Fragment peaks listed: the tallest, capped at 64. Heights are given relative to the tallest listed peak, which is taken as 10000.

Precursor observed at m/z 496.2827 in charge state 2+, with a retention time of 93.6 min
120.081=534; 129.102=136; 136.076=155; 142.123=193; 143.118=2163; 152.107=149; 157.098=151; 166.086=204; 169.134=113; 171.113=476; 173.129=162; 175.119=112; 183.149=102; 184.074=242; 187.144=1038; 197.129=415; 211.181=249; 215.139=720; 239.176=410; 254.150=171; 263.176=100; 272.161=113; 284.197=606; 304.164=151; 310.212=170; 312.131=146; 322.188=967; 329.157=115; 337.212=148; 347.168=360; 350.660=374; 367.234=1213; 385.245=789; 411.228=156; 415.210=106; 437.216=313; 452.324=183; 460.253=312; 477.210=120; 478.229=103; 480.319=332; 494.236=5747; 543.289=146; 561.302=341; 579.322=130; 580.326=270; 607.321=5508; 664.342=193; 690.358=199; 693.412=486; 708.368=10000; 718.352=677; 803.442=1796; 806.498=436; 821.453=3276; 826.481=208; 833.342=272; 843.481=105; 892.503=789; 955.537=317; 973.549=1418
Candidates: {"GLLTIGDRF": "very strong"}
Precursor error: +1.0 ppm | Explained intensity: 79% | Organism: Homo sapiens
Assignments: 708.368 (y6), 494.236 (y4), 607.321 (y5), 821.453 (y7), 143.118 (a2), 803.442 (y7-H2O), 367.234 (b4-H2O), 187.144 (internal LT-CO), 322.188 (y2), 385.245 (b4), 215.139 (internal LT), 284.197 (b3), 120.081 (imm F), 171.113 (b2), 197.129 (internal LT-H2O), 480.319 (b5-H2O), 437.216 (y3), 826.481 (b8), 166.086 (y1), 690.358 (y6-H2O), 254.150 (internal TIG-H2O), 411.228 (y7^2), 304.164 (y5^2), 477.210 (y4-NH3), 329.157 (internal GDR), 272.161 (internal TIG)

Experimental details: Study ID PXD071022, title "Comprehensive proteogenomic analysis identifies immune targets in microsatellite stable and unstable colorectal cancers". Species sampled: Homo sapiens. HLA class I immunopeptidomics of primary colorectal tumours was combined with matched RNA-seq. The aim was to find tumour-associated and aberrantly expressed tumour-specific antigens, and to test whether microsatellite-stable tumours are antigen poor compared with microsatellite-unstable ones. Each tumour gave one immunoprecipitation, injected twice. Recorded for this sample: material: primary tumor tissue (colon); clinical group: gastrointestinal stromal tumor; extract: HLA class I peptides (W6/32 immunoprecipitation). Enzyme: none (no digestion step). The instrument was Orbitrap Ascend.